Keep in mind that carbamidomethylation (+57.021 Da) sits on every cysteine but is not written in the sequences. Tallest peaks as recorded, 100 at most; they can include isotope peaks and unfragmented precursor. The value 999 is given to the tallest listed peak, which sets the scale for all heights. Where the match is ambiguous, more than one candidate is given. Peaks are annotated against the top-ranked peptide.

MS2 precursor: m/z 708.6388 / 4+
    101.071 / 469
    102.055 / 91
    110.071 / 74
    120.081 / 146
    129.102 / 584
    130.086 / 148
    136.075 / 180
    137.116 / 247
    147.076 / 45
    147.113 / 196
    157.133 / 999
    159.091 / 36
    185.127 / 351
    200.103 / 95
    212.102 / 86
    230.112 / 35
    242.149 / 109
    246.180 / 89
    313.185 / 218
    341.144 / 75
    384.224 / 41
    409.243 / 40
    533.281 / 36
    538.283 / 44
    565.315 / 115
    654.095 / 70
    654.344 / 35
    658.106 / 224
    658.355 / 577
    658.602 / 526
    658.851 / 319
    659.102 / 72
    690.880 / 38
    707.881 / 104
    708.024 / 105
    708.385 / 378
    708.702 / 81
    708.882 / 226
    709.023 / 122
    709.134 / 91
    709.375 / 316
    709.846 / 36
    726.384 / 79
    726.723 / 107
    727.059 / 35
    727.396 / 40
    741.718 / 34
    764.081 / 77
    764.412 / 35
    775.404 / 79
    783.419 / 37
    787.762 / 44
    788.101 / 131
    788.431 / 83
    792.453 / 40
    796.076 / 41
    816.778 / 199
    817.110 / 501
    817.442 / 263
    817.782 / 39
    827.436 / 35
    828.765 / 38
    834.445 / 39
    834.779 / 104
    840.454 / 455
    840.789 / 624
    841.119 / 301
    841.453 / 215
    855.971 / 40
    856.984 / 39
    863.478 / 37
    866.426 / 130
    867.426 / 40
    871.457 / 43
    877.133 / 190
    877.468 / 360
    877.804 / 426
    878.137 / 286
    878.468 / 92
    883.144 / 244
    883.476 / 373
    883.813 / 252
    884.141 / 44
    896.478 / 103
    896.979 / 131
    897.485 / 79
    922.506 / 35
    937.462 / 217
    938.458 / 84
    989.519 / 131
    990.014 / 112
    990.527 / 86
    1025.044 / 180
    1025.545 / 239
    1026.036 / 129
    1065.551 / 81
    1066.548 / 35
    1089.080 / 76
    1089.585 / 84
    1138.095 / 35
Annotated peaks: 101.07 -> immonium Q; 102.06 -> immonium E; 129.10 -> y1-H2O; 130.09 -> y1-NH3; 136.08 -> immonium Y; 147.11 -> y1; 157.13 -> a2; 159.09 -> immonium W; 185.13 -> b2; 200.10 -> internal QA; 212.10 -> internal ASA-H2O; 230.11 -> internal ASA; 242.15 -> internal LQ; 246.18 -> y2; 313.19 -> b3; 384.22 -> b4; 409.24 -> y3; 533.28 -> y9++; 538.28 -> y4; 690.88 -> y25++++; 726.38 -> y19+++; 726.72 -> y19+++ M+1; 727.06 -> y19+++ M+2; 727.40 -> y19+++ M+3; 764.08 -> y20+++; 764.41 -> y20+++ M+1; 775.40 -> y13++; 787.76 -> y21+++; 816.78 -> y22+++; 817.11 -> y22+++ M+1; 817.44 -> y22+++ M+2; 817.78 -> y22+++ M+3; 840.45 -> y23+++; 840.79 -> y23+++ M+1; 841.12 -> y23+++ M+2; 841.45 -> y23+++ M+3; 866.43 -> y7; 867.43 -> y7 M+1; 883.14 -> y24+++; 883.48 -> y24+++ M+1; 883.81 -> y24+++ M+2; 884.14 -> y24+++ M+3; 896.48 -> y16++; 896.98 -> y16++ M+1; 897.49 -> y16++ M+2; 937.46 -> y8; 938.46 -> y8 M+1; 989.52 -> y17++; 990.01 -> y17++ M+1; 1025.04 -> y18++; 1025.55 -> y18++ M+1; 1065.55 -> y9; 1066.55 -> y9 M+1; 1089.08 -> y19++; 1089.59 -> y19++ M+1
Plausible peptides:
1) ALQASALKAWGGKKENLKAAQEEYVK: 99%
Chemical formula: C127H207N35O38 | Calculated monoisotopic mass: 2830.5341 Da | Intensity explained: 60% | Bonds covered: 18 of 25 | Source protein: Fructose-bisphosphate aldolase A (ALDOA, P04075) | Protein positions: 305-330 | Measured neutral mass: 2830.526 Da | Residues whose order the peaks leave open: G11-K13, K14-L17, A20-E22

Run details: organism=Homo sapiens. The protein sample was treated with trypsin for digestion. Note that fragmentation was by HCD.